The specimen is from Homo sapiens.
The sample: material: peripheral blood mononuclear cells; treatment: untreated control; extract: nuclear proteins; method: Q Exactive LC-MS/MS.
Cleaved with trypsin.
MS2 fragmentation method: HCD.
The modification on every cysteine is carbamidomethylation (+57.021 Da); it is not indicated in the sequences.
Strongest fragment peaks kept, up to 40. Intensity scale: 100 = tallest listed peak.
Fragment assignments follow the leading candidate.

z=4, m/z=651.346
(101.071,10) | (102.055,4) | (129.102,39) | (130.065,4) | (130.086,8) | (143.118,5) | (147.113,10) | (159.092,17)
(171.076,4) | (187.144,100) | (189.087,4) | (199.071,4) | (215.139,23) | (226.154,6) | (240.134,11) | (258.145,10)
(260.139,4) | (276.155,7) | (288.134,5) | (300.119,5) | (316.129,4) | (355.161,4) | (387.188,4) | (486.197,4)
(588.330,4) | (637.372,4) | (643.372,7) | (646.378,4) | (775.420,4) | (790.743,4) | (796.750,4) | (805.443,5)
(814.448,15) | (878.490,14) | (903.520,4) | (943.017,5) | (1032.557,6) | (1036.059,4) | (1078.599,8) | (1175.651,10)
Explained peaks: 147.113 y1, 276.155 y2, 646.378 y5, 775.420 y6, 903.520 y7, 1032.557 y8, 637.372 y10^2, 814.448 y13^2, 878.490 y14^2, 943.017 y15^2, 1036.059 y16^2, 796.750 y19^3, 215.139 b2, 129.102 y1-H2O, 130.086 y1-NH3, 258.145 y2-H2O, 387.188 y3-H2O, 805.443 y13-H2O^2, 187.144 a2, 171.076 int ST-H2O, 189.087 int ST, 226.154 int KP, 260.139 int TW-CO, 288.134 int TW, 316.129 int WE, 355.161 int PQE, 101.071 immonium Q, 102.055 immonium E, 159.092 immonium W
Assignment: TLESTWEKPQELKEKEKLEEK - very strong, 99%
Mods: none
Formula: C115H188N28O40
Monoisotopic mass: 2601.3538 Da
Cleavages seen: 12 of 20
Taxon: Homo sapiens